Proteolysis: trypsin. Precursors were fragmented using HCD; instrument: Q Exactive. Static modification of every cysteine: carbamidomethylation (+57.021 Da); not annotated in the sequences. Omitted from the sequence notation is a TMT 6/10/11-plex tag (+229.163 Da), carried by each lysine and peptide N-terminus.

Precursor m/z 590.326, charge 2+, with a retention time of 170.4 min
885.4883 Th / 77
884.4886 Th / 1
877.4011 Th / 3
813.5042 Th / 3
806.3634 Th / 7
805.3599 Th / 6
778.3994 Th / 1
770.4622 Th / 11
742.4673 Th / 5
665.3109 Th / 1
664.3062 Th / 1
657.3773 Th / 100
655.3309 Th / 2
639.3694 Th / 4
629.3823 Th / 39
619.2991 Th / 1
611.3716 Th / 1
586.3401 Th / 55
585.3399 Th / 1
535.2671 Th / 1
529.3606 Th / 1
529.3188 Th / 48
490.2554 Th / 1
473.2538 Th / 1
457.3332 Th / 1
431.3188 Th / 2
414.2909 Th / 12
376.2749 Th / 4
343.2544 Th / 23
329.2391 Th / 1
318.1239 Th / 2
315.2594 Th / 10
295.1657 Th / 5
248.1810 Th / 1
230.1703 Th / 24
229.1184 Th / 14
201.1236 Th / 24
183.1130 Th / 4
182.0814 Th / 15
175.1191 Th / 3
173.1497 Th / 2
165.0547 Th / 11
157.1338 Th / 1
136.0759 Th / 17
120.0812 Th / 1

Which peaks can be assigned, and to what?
{"657.3773": "b(5)", "885.4883": "b(7)", "586.3401": "b(4)", "529.3188": "b(3)", "629.3823": "a(5)", "230.1703": "intact tag", "201.1236": "ID-CO internal", "343.2544": "b(1)", "136.0759": "Imm-Y", "182.0814": "y(1)", "229.1184": "ID internal", "414.2909": "b(2)", "770.4622": "b(6)", "315.2594": "a(1)", "742.4673": "a(6)", "295.1657": "y(2)", "639.3694": "b(5)-H2O"}

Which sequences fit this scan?
LADGAIDLY (near certain)

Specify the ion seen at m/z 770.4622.
m/z 770.4622 represents b(6), namely the first 6 residues (LADGAI), charge 1+.

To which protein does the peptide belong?
Very long-chain specific acyl-CoA dehydrogenase, mitochondrial (ACADVL, P49748), residues 568 to 576.